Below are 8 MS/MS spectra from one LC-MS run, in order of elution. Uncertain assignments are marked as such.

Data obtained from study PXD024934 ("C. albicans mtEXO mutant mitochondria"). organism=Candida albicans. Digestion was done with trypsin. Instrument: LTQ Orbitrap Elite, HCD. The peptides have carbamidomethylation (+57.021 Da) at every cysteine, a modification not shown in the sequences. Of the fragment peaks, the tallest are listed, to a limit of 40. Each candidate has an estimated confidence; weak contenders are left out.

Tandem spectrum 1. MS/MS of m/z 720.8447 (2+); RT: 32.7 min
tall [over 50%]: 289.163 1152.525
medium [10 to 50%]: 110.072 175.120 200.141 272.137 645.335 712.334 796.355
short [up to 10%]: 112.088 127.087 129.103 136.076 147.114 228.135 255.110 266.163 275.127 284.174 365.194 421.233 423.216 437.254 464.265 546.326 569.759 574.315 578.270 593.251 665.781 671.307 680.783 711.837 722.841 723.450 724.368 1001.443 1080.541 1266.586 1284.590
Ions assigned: y_1 +R 175.120, y_2 +N 289.163, y_6 645.335, y_10^2+ 578.270, y_11^2+ +W 671.307, b_3 +VWH 423.216, b_6 +HVD[Cation:Na] 796.355, b_10 1152.525, y_2-17 272.137, y_9-17 1001.443, y_10-17^2+ 569.759, parent-18^2+ 711.837, parent-17^2+ 712.334, HH internal 275.127, immonium H 110.072, immonium R-17 112.088
Top candidate: VWHHVDVAADNR with a sodium ion in place of a proton (+21.982 Da); the site is not settled
Match confidence: high
Close rivals: none in contention

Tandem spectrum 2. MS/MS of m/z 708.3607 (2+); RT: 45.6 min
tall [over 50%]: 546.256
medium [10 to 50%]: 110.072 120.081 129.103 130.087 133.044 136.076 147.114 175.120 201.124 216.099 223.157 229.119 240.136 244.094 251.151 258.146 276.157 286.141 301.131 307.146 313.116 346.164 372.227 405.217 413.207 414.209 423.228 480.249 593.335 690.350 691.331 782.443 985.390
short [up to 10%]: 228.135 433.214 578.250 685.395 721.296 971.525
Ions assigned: y_1 +K 147.114, y_3 +PQ 372.227, y_8 971.525, b_2 +NE 244.094, y_1-18 129.103, y_1-17 130.087, y_2-17 258.146, b_3-18 313.116, a_2 216.099
Top candidate: NESIIQETQPQK isolated at M+1
Match confidence: low
Close rivals: LNENYPPPSVASK (very low)
More than one sequence is compatible with the scan.

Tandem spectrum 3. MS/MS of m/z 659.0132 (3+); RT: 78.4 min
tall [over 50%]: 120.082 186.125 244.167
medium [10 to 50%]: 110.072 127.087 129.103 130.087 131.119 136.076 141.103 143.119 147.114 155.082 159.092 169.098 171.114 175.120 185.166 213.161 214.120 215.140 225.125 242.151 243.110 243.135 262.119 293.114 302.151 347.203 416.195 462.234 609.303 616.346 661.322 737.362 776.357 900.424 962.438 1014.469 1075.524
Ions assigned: y_1 +R 175.120, y_5 616.346, y_4-17^2+ 243.135, immonium H 110.072, immonium Y 136.076
Top candidate: NNLYSHSTITNINLVDR isolated at M+1
Match confidence: very low
Close rivals: none in contention

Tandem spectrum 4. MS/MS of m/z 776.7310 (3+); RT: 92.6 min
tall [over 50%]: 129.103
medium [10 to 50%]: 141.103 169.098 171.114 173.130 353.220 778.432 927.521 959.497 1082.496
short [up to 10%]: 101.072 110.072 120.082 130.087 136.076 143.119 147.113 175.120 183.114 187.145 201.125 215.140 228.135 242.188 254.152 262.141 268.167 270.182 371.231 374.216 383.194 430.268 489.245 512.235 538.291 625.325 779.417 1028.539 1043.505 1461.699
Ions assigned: y_1 +K 147.113, y_2 +D 262.141, y_4 +YI 538.291, y_8 959.497, y_12 1461.699, y_18^2+ 1043.505, b_2 +IK 242.188, y_1-18 129.103, y_1-17 130.087, immonium Q 101.072, immonium H 110.072, immonium Y 136.076
Top candidate: IKPAVDELCDQVGLNHYIDK isolated at M+1
Match confidence: high
Close rivals: none in contention

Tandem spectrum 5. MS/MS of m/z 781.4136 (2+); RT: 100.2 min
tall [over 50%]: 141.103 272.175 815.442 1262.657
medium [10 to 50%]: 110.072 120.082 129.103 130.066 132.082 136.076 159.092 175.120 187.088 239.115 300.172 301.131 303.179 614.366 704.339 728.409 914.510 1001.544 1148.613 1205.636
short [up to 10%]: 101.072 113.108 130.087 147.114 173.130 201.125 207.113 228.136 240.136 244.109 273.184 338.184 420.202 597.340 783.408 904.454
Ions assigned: y_1 +R 175.120, y_2 +P 272.175, y_5 +QIT 614.366, y_10 1205.636, y_11 +G 1262.657, b_2 +WL 300.172, y_5-17 597.340, immonium Q 101.072, immonium F 120.082, immonium W 159.092
Top candidate: WLGLFSEN[Deamidated]QITPR
Match confidence: low
Close rivals: WLGLFSENQITPR isolated at M+1 (very low)
The 1 Da shift has two readings: isotope or deamidation.

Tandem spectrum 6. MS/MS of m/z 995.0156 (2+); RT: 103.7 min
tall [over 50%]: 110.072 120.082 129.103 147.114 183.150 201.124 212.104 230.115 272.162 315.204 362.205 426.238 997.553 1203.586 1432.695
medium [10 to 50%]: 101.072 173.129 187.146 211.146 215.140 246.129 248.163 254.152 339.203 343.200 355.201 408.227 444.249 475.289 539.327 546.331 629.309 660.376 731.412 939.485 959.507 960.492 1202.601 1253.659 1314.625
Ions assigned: y_1 +K 147.114, y_2 +T 248.163, y_3 +N 362.205, y_4 +L 475.289, y_5 +A 546.331, y_6 +N 660.376, y_7 +A 731.412, y_9 +NN[Deamidated] 960.492, y_11 +GW 1203.586, y_13 +TQ 1432.695, y_18^2+ 959.507, b_3 +ATG 230.115, b_4 +L 343.200, b_5 +T 444.249, y_1-18 129.103, y_12-17 1314.625, b_3-18 212.104, b_5-18 426.238, b_6-18 539.327, a_4 315.204, LT-28 internal 187.146, LT internal 215.140, TGL-18 internal 254.152, TGL internal 272.162, immonium Q 101.072
Top candidate: ATGLTLTQGWNN[Deamidated]ANALNTK
Match confidence: moderate
Close rivals: ATGLTLTQGWN[Deamidated]NANALNTK (very low)
The doubt is over which residue is modified.

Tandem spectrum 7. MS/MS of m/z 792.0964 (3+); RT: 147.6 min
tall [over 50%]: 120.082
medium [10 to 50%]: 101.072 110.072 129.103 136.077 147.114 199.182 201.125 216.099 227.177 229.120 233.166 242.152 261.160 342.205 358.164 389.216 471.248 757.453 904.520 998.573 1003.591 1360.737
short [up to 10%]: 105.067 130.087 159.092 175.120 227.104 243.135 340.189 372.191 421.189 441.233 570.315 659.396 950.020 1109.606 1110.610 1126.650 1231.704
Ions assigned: y_1 +K 147.114, y_3 +NQ 389.216, b_2 +FL 261.160, y_1-18 129.103, y_1-17 130.087, y_3-17 372.191, y_4-17 471.248, a_2 233.166, immonium Q 101.072, immonium H 110.072, immonium F 120.082
Top candidate: FLSQFNLSQLEHTINLVNQK isolated at M+1
Match confidence: low
Close rivals: none in contention

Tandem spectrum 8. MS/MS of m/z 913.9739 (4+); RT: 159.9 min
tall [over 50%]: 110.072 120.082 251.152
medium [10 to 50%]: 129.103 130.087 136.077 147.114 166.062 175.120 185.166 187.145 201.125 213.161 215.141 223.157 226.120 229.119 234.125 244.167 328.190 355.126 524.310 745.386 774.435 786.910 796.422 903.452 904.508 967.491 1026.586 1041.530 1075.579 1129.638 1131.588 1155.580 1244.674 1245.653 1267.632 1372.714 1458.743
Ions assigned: y_1 +K 147.114, y_4 +TYI 524.310, y_9 1131.588, y_10 +I 1244.674, b_2 +IH 251.152, b_17^2+ 967.491, y_1-18 129.103, y_1-17 130.087, b_12-18 1372.714, b_14-18^2+ 786.910, a_2 223.157, VL-28 internal 185.166, TI-28 internal 187.145, VT internal 201.125, VL internal 213.161, TI internal 215.141, ID internal 229.119, DVL internal 328.190, immonium H 110.072, immonium F 120.082, immonium Y 136.077
Top candidate: IHNADVLIRDENVTIDDFIDVINDQHITYIK isolated at M+1
Match confidence: low
Close rivals: IHNADVLIRDEN[Deamidated]VTIDDFIDVINDQHITYIK (very low); IHN[Deamidated]ADVLIRDENVTIDDFIDVINDQHITYIK (very low)